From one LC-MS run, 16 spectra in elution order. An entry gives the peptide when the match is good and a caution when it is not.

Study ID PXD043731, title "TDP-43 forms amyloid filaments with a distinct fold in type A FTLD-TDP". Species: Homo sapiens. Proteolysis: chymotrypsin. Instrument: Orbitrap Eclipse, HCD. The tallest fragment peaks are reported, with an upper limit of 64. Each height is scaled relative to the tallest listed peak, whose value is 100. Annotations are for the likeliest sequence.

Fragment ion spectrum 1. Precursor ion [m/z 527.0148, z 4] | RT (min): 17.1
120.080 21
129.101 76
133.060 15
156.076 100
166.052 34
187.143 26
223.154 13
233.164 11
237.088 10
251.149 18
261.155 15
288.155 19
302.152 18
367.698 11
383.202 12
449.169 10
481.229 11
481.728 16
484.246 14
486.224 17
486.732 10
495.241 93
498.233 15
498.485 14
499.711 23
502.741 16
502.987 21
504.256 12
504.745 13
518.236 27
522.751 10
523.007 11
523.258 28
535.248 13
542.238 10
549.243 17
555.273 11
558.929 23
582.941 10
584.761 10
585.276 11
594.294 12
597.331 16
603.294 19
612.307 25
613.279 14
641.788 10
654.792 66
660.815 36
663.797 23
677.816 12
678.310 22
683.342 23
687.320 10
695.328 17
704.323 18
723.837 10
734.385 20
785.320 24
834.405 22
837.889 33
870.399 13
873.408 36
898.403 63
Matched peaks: 133.060 -> y1; 261.155 -> y2; 695.328 -> y12 2+; 251.149 -> b2; 603.294 -> b5; 302.152 -> b5 2+; 723.837 -> b12 2+; 837.889 -> b14 2+; 558.929 -> b14 3+; 873.408 -> b15 2+; 223.154 -> a2; 522.751 -> parent-NH3 4+
Shortlist:
  HIQSHISENRDEVEAVKN, high
PTMs: none; Elemental formula: C87H141N29O32; Calculated monoisotopic mass: 2104.0297 Da; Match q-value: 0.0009; Protein: Guanine deaminase (GDA, Q9Y2T3); Position in protein: 236-253; Species: Homo sapiens; Neutral mass: 2104.030 Da

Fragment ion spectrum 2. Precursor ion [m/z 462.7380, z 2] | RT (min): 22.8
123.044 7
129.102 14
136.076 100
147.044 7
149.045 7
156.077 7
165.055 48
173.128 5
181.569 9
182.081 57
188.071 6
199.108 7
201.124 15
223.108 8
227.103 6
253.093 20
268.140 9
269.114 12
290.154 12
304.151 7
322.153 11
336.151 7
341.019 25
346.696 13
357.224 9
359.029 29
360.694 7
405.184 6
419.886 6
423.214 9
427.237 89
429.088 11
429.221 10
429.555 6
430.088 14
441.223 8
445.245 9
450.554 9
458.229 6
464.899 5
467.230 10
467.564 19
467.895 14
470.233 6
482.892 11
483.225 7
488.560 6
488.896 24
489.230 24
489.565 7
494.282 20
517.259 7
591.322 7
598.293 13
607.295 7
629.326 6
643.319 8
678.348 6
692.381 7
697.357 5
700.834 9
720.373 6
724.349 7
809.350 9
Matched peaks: 182.081 -> y1; 269.114 -> y2; 724.349 -> y7; 201.124 -> b2; 173.128 -> a2; 136.076 -> immonium Y
Shortlist:
  SLPGLSTSY, very low
Neutral mass: 923.461 Da

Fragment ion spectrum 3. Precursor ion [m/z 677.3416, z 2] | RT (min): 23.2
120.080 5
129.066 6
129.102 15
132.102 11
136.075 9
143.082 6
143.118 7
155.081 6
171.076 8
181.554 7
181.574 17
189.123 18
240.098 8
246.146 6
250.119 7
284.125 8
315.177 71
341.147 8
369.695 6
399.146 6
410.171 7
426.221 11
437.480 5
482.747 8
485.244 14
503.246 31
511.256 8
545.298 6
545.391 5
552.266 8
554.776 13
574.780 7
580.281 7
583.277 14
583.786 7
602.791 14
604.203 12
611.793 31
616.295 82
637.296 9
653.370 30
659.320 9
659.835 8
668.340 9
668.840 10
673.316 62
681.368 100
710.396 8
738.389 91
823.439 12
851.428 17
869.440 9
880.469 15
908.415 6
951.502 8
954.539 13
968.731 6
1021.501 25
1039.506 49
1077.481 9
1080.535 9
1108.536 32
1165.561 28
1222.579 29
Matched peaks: 132.102 -> y1; 189.123 -> y2; 246.146 -> y3; 503.246 -> y6; 616.295 -> y7; 673.316 -> y8; 869.440 -> y10; 1039.506 -> y12; 315.177 -> b3; 485.244 -> b5; 681.368 -> b7; 738.389 -> b8; 369.695 -> b8 2+; 851.428 -> b9; 426.221 -> b9 2+; 482.747 -> b10 2+; 1021.501 -> b11; 511.256 -> b11 2+; 1108.536 -> b12; 554.776 -> b12 2+; 1165.561 -> b13; 583.277 -> b13 2+; 1222.579 -> b14; 611.793 -> b14 2+; 602.791 -> b14-H2O 2+; 653.370 -> a7; 710.396 -> a8; 823.439 -> a9; 1080.535 -> a12; 668.340 -> parent-H2O 2+; 143.082 -> internal-P[Oxidation]G-CO; 155.081 -> internal-GP; 171.076 -> internal-P[Oxidation]G; 284.125 -> internal-GP[Oxidation]P[Oxidation]; 341.147 -> internal-GP[Oxidation]P[Oxidation]G; 668.840 -> parent-H2O 2+ isotope
Shortlist:
  TGRP[Oxidation]GPVGP[Oxidation]P[Oxidation]GSGGL, moderate
Neutral mass: 1352.669 Da

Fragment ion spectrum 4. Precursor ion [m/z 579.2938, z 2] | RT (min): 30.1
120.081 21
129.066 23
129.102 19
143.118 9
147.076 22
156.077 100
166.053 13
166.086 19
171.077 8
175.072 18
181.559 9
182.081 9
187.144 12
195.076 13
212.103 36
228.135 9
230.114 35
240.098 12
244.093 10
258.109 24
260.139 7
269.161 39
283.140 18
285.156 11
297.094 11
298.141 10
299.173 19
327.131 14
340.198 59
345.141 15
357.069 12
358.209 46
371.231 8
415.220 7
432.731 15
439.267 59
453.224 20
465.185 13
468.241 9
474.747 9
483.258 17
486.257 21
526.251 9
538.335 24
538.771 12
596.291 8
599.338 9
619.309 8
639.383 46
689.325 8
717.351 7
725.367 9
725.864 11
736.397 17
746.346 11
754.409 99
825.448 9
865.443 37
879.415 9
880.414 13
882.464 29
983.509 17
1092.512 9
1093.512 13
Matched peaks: 156.077 -> y1; 269.161 -> y2; 340.198 -> y3; 439.267 -> y4; 538.335 -> y5; 639.383 -> y6; 754.409 -> y7; 882.464 -> y8; 983.509 -> y9; 175.072 -> b2; 736.397 -> y7-H2O; 865.443 -> y8-NH3; 432.731 -> y8-H2O 2+; 483.258 -> y9-H2O 2+; 258.109 -> b3-H2O; 147.076 -> a2; 212.103 -> internal-TQ-H2O; 230.114 -> internal-TQ; 244.093 -> internal-QD; 327.131 -> internal-TQD-H2O; 345.141 -> internal-TQD; 371.231 -> internal-TVVA; 415.220 -> internal-DTVV
Shortlist:
  SSTQDTVVALH, very high
PTMs: none; Elemental formula: C48H80N14O19; Calculated monoisotopic mass: 1156.5724 Da; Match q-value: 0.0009; Neutral mass: 1156.573 Da

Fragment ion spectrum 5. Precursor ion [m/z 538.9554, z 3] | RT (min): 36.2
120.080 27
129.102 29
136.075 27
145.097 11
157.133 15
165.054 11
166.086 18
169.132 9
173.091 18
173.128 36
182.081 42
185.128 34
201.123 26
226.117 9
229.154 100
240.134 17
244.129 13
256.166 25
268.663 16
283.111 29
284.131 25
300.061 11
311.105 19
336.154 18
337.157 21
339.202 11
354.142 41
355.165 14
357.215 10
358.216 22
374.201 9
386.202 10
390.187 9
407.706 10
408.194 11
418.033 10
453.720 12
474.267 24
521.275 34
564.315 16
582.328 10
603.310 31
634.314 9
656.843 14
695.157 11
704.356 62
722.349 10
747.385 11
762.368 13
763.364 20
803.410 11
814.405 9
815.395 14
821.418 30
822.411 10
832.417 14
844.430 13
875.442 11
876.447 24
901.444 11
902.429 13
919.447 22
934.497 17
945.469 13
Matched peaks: 474.267 -> y4; 603.310 -> y5; 704.356 -> y6; 832.417 -> y7; 919.447 -> y8; 386.202 -> b3; 582.328 -> b5; 814.405 -> y7-H2O; 815.395 -> y7-NH3; 407.706 -> y7-H2O 2+; 408.194 -> y7-NH3 2+; 901.444 -> y8-H2O; 902.429 -> y8-NH3; 240.134 -> b2-H2O; 564.315 -> b5-H2O; 339.202 -> b6-H2O 2+
Shortlist:
  EKQPVLSQTEARDL as its M+1 isotope, very high
PTMs: none; Elemental formula: C68H116N20O25; Calculated monoisotopic mass: 1612.8420 Da; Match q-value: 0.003; Protein: Proteasome subunit beta type-4 (PSMB4, P28070); Position in protein: 200-213; Species: Homo sapiens; Neutral mass: 1613.844 Da (M+1 peak)

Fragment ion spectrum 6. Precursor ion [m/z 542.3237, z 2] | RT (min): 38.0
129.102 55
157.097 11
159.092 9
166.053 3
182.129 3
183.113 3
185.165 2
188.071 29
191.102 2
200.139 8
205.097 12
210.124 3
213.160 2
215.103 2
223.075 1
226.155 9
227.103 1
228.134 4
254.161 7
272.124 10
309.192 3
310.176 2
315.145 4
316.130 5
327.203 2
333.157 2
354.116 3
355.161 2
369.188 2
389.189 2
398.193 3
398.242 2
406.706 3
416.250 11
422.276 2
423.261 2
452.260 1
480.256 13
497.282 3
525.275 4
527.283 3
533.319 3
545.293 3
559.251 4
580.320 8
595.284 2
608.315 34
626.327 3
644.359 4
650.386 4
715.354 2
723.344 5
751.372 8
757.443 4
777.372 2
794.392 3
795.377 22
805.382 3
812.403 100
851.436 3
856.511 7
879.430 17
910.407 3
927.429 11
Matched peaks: 191.102 -> y2; 416.250 -> y4; 545.293 -> y5; 644.359 -> y6; 757.443 -> y7; 856.511 -> y8; 228.134 -> b2; 327.203 -> b3; 398.242 -> y4-H2O; 527.283 -> y5-H2O; 210.124 -> b2-H2O; 309.192 -> b3-H2O; 310.176 -> b3-NH3; 422.276 -> b4-H2O; 423.261 -> b4-NH3; 650.386 -> b6-H2O; 200.139 -> a2; 533.319 -> parent-H2O 2+
Shortlist:
  QVVLVEPKTA, high
PTMs: none; Elemental formula: C49H86N12O15; Calculated monoisotopic mass: 1082.6336 Da; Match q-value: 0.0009; Protein: 2',3'-cyclic-nucleotide 3'-phosphodiesterase (CNP, P09543); Position in protein: 144-153; Species: Homo sapiens; Neutral mass: 1082.633 Da

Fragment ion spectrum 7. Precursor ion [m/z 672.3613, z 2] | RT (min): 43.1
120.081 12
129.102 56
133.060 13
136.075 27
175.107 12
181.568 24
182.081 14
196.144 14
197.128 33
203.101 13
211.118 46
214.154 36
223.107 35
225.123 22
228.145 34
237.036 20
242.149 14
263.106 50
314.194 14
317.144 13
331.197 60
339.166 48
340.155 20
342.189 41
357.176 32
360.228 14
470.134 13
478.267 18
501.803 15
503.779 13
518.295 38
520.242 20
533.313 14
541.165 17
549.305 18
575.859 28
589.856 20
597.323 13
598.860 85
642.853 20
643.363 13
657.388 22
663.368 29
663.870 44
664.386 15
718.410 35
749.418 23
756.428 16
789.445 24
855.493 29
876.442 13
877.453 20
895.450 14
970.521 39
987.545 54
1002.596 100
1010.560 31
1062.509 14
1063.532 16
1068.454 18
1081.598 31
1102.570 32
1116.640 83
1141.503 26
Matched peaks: 133.060 -> y1; 360.228 -> y3; 518.295 -> y5; 718.410 -> y7; 789.445 -> y8; 987.545 -> y10; 1102.570 -> y11; 242.149 -> b2; 357.176 -> b3; 970.521 -> y10-NH3; 225.123 -> b2-NH3; 339.166 -> b3-H2O; 895.450 -> b9-H2O; 597.323 -> b12-H2O 2+; 214.154 -> a2
Shortlist:
  QLDPTASISAKVN, very high
PTMs: none; Elemental formula: C57H98N16O21; Calculated monoisotopic mass: 1342.7092 Da; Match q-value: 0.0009; Protein: Non-selective voltage-gated ion channel VDAC2 (VDAC2, P45880); Position in protein: 237-249; Species: Homo sapiens; Neutral mass: 1342.708 Da

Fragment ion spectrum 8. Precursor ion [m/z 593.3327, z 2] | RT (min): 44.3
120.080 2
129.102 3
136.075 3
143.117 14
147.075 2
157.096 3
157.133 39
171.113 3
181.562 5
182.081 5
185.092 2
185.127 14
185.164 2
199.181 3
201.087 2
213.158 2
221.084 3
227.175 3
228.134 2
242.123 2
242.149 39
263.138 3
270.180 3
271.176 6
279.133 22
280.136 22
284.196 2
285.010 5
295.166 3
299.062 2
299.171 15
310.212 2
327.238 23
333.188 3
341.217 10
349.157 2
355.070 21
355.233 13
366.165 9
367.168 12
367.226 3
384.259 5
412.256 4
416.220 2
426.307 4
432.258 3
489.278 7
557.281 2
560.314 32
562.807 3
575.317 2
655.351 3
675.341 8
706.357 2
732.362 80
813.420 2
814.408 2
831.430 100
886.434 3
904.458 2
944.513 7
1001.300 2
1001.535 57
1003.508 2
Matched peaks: 333.188 -> y3; 432.258 -> y4; 489.278 -> y5; 560.314 -> y6; 675.341 -> y7; 732.362 -> y8; 831.430 -> y9; 416.220 -> y9 2+; 944.513 -> y10; 1001.535 -> y11; 185.127 -> b2; 242.149 -> b3; 355.233 -> b4; 813.420 -> y9-H2O; 814.408 -> y9-NH3; 157.133 -> a2; 327.238 -> a4; 129.102 -> internal-VG-CO; 143.117 -> internal-IG-CO; 157.096 -> internal-VG; 171.113 -> internal-IG; 185.164 -> internal-IV-CO; 213.158 -> internal-IV; 228.134 -> internal-AGV; 270.180 -> internal-GIV; 284.196 -> internal-IGI
Shortlist:
  AIGIVGDAGVRGT, very high
PTMs: none; Elemental formula: C50H88N16O17; Calculated monoisotopic mass: 1184.6513 Da; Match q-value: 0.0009; Protein: V-type proton ATPase 16 kDa proteolipid subunit c (ATP6V0C, P27449); Position in protein: 109-121; Species: Homo sapiens; Neutral mass: 1184.651 Da

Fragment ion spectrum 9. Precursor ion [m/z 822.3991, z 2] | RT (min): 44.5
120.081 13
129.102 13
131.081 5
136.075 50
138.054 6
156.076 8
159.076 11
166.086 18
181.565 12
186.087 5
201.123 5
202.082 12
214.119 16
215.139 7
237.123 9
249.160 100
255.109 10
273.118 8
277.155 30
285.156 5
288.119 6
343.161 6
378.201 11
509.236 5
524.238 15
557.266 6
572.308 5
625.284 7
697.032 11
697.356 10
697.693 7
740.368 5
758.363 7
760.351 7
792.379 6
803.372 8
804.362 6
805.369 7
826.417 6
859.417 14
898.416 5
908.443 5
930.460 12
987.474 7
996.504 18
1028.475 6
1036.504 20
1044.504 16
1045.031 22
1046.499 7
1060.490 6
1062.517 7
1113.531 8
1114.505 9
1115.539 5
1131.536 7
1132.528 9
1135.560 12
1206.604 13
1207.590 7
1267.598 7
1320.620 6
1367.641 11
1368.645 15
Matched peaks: 166.086 -> y1; 237.123 -> y2; 509.236 -> y5; 1367.641 -> y13; 277.155 -> b2; 378.201 -> b3; 908.443 -> b8; 1036.504 -> b9; 1135.560 -> b10; 1206.604 -> b11; 1320.620 -> b12; 1062.517 -> y10-H2O; 625.284 -> y12-NH3 2+; 249.160 -> a2; 131.081 -> internal-TG-CO; 159.076 -> internal-TG; 186.087 -> internal-AN; 202.082 -> internal-NS; 215.139 -> internal-IT; 255.109 -> internal-ANS-H2O; 273.118 -> internal-ANS; 285.156 -> internal-VAN; 288.119 -> internal-TGE; 120.081 -> immonium F; 136.075 -> immonium Y; 1368.645 -> y13 isotope
Shortlist:
  YITGESKEQVANSAF, moderate
  YITGETKDQVANSAF, very low
The fragments do not clearly separate these candidates.
Neutral mass: 1642.784 Da

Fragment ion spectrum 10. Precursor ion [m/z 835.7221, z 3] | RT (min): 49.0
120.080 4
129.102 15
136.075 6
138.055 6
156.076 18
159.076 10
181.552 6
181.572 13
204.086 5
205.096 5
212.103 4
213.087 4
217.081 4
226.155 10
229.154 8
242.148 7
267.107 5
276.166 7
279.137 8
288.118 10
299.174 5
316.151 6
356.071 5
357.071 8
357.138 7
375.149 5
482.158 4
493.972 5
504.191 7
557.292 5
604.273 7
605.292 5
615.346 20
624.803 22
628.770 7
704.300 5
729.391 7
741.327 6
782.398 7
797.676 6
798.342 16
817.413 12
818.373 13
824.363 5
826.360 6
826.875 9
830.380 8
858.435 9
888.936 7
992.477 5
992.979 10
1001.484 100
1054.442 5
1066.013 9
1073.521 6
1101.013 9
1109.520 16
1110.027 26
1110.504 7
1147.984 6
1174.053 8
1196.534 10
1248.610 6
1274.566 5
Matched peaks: 276.166 -> y2; 615.346 -> y5; 729.391 -> y6; 858.435 -> y7; 1073.521 -> y9; 888.936 -> y15 2+; 1001.484 -> y17 2+; 1066.013 -> y18 2+; 1109.520 -> y19 2+; 1174.053 -> y20 2+; 159.076 -> b2; 288.118 -> b3; 375.149 -> b4; 504.191 -> b5; 824.363 -> b15 2+; 299.174 -> y5-H2O 2+; 992.477 -> y17-H2O 2+; 992.979 -> y17-NH3 2+; 1101.013 -> y19-NH3 2+; 357.138 -> b4-H2O; 212.103 -> internal-NP; 213.087 -> internal-PD; 217.081 -> internal-ES; 120.080 -> immonium F; 1110.027 -> y19 2+ isotope
Shortlist:
  TGESEPQTRSPDFTNENPLETR, high
PTMs: none; Elemental formula: C103H161N31O42; Calculated monoisotopic mass: 2504.1415 Da; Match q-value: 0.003; Protein: Sodium/potassium-transporting ATPase subunit alpha-1 (ATP1A1, P05023); Position in protein: 219-240; Species: Homo sapiens; Neutral mass: 2504.144 Da

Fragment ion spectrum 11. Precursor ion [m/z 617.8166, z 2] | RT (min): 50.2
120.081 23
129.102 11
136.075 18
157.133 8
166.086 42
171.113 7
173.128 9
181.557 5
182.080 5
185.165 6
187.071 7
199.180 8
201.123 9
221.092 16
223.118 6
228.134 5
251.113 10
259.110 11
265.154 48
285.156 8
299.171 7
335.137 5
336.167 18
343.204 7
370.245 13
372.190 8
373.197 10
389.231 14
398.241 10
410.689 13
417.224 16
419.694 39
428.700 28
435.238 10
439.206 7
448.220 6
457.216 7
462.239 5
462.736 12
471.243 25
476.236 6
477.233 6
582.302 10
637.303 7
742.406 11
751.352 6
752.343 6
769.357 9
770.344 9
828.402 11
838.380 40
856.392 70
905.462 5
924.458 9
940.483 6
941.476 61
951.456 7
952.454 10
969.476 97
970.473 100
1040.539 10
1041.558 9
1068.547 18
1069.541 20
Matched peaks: 166.086 -> y1; 265.154 -> y2; 187.071 -> b2; 457.216 -> b4; 769.357 -> b7; 856.392 -> b8; 428.700 -> b8 2+; 969.476 -> b9; 1068.547 -> b10; 439.206 -> b4-H2O; 637.303 -> b6-H2O; 751.352 -> b7-H2O; 838.380 -> b8-H2O; 419.694 -> b8-H2O 2+; 951.456 -> b9-H2O; 952.454 -> b9-NH3; 476.236 -> b9-H2O 2+; 828.402 -> a8; 941.476 -> a9; 173.128 -> internal-SI-CO; 201.123 -> internal-SI; 120.081 -> immonium F; 970.473 -> b9 isotope
Shortlist:
  EGNRPTNSIVF as its M+1 isotope, very high
PTMs: none; Elemental formula: C53H84N16O18; Calculated monoisotopic mass: 1232.6149 Da; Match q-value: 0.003; Protein: Glucose-6-phosphate isomerase (GPI, P06744); Position in protein: 469-479; Species: Homo sapiens; Neutral mass: 1233.619 Da (M+1 peak)

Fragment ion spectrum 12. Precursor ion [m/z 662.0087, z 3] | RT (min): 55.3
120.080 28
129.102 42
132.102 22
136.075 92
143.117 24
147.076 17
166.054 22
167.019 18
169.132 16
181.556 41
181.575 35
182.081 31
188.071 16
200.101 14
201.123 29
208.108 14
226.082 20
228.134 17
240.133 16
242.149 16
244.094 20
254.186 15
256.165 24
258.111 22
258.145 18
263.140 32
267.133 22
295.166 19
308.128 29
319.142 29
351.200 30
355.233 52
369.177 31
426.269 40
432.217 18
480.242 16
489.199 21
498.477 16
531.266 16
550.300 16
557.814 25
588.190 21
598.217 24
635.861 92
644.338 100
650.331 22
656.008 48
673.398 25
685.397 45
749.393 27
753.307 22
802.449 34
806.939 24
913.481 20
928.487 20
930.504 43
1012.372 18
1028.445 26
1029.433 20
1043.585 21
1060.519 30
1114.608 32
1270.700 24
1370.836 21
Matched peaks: 147.076 -> y1; 432.217 -> y3; 673.398 -> y5; 802.449 -> y6; 930.504 -> y7; 1043.585 -> y8; 1114.608 -> y9; 557.814 -> y9 2+; 1270.700 -> y11; 635.861 -> y11 2+; 685.397 -> y12 2+; 806.939 -> y14 2+; 928.487 -> y16 2+; 258.111 -> y2-H2O; 913.481 -> y7-NH3; 226.082 -> b2-NH3; 598.217 -> b5-NH3; 753.307 -> b7-H2O; 656.008 -> parent-H2O 3+; 228.134 -> internal-GVA; 256.165 -> internal-VGV
Shortlist:
  QNENEVGVAIQEKLREQ, very high
PTMs: none; Elemental formula: C82H138N26O31; Calculated monoisotopic mass: 1983.0021 Da; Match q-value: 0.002; Protein: Aldo-keto reductase family 1 member B1 (AKR1B1, P15121); Position in protein: 50-66; Species: Homo sapiens; Neutral mass: 1983.004 Da

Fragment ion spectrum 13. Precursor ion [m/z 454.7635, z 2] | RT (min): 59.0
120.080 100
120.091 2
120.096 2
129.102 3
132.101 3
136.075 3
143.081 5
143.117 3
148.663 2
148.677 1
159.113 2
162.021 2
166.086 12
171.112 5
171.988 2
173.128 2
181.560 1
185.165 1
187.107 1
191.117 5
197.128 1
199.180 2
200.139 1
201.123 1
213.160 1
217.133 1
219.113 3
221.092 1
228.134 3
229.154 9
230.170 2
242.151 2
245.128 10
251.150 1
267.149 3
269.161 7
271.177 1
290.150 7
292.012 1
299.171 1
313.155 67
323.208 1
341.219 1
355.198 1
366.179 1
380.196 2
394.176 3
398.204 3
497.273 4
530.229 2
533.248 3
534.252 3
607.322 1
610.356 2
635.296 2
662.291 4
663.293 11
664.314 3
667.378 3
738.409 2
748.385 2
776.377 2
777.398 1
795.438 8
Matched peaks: 132.101 -> y1; 269.161 -> y2; 398.204 -> y3; 497.273 -> y4; 610.356 -> y5; 667.378 -> y6; 738.409 -> y7; 795.438 -> y8; 171.112 -> b2; 242.151 -> b3; 299.171 -> b4; 251.150 -> y2-H2O; 380.196 -> y3-H2O; 143.117 -> a2; 271.177 -> a4
Shortlist:
  LGAGIVEHL, high
PTMs: none; Elemental formula: C41H69N11O12; Calculated monoisotopic mass: 907.5127 Da; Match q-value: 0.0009; Protein: Excitatory amino acid transporter 1 (SLC1A3, P43003); Position in protein: 489-497; Species: Homo sapiens; Neutral mass: 907.512 Da

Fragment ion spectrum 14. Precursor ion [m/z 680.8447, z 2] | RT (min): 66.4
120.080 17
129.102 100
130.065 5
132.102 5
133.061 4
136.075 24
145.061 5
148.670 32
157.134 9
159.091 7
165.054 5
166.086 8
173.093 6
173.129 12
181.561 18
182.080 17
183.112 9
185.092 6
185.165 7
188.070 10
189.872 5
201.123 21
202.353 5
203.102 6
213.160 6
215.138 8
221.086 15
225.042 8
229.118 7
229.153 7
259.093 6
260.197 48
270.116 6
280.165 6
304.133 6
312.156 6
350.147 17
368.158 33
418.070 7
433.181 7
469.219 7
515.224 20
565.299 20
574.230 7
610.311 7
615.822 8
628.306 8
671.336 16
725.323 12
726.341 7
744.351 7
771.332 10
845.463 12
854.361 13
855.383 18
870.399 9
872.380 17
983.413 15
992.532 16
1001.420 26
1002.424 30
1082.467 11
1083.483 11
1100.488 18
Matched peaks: 132.102 -> y1; 260.197 -> y2; 845.463 -> y7; 992.532 -> y8; 565.299 -> y9 2+; 615.822 -> y10 2+; 368.158 -> b3; 515.224 -> b4; 628.306 -> b5; 872.380 -> b7; 1001.420 -> b8; 1100.488 -> b9; 350.147 -> b3-H2O; 725.323 -> b6-H2O; 854.361 -> b7-H2O; 983.413 -> b8-H2O; 203.102 -> a2; 671.336 -> parent-H2O 2+; 120.080 -> immonium F; 1002.424 -> b8 isotope
Shortlist:
  ETHFLDEEVKL as its M+1 isotope, very high
PTMs: none; Elemental formula: C61H94N14O21; Calculated monoisotopic mass: 1358.6718 Da; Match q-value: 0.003; Protein: Ferritin light chain (FTL, P02792); Position in protein: 131-141; Species: Homo sapiens; Neutral mass: 1359.675 Da (M+1 peak)

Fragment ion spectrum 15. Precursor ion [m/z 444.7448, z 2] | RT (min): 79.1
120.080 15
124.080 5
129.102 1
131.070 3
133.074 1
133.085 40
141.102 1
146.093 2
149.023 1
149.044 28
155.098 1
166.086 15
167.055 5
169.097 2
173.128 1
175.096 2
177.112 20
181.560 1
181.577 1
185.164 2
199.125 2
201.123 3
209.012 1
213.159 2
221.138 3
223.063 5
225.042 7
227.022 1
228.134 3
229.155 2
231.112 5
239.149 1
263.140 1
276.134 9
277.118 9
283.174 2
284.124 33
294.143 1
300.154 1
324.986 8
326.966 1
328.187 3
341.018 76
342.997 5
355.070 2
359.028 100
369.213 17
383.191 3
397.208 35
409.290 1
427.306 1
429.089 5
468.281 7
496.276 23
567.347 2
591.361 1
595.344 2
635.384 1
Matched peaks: 166.086 -> y1; 294.143 -> y2; 169.097 -> b2; 284.124 -> b3; 397.208 -> b4; 496.276 -> b5; 595.344 -> b6; 276.134 -> y2-H2O; 277.118 -> y2-NH3; 141.102 -> a2; 369.213 -> a4; 468.281 -> a5; 567.347 -> a6; 300.154 -> internal-ADI; 328.187 -> internal-DIV; 120.080 -> immonium F
Shortlist:
  PADIVVQF, very high
PTMs: none; Elemental formula: C42H65N9O12; Calculated monoisotopic mass: 887.4753 Da; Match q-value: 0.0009; Protein: Contactin-1 (CNTN1, Q12860); Position in protein: 241-248; Species: Homo sapiens; Neutral mass: 887.475 Da

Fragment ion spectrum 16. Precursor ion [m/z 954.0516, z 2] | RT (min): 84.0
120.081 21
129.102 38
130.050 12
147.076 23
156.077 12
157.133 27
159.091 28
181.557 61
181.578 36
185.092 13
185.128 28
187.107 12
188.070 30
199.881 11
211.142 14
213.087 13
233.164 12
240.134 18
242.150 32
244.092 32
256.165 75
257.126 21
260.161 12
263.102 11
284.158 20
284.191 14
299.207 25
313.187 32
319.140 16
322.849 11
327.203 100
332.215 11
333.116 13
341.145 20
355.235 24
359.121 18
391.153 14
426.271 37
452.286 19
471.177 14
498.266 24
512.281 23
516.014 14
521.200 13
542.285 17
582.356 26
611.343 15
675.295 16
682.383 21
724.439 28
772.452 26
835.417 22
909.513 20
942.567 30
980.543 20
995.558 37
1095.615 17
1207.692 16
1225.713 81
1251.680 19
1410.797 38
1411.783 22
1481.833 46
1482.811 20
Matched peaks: 772.452 -> y8; 942.567 -> y10; 1225.713 -> y13; 1410.797 -> y16; 1481.833 -> y17; 185.128 -> b2; 256.165 -> b3; 327.203 -> b4; 426.271 -> b5; 682.383 -> b9; 157.133 -> a2; 299.207 -> a4; 242.150 -> internal-AAV; 244.092 -> internal-AN[Deamidated]G; 257.126 -> internal-AGGA; 284.158 -> internal-PSV; 313.187 -> internal-AAVA; 355.235 -> internal-LAAV; 582.356 -> internal-PSVGIK
Shortlist:
  ALAAVAGGAPSVGIKAAN[Deamidated]GVVL, high
PTMs: deamidation on N18; Elemental formula: C85H147N23O26; Calculated monoisotopic mass: 1906.0888 Da; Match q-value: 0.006; Protein: Proteasome subunit alpha type-2 (PSMA2, P25787); Position in protein: 25-46; Species: Homo sapiens; Neutral mass: 1906.089 Da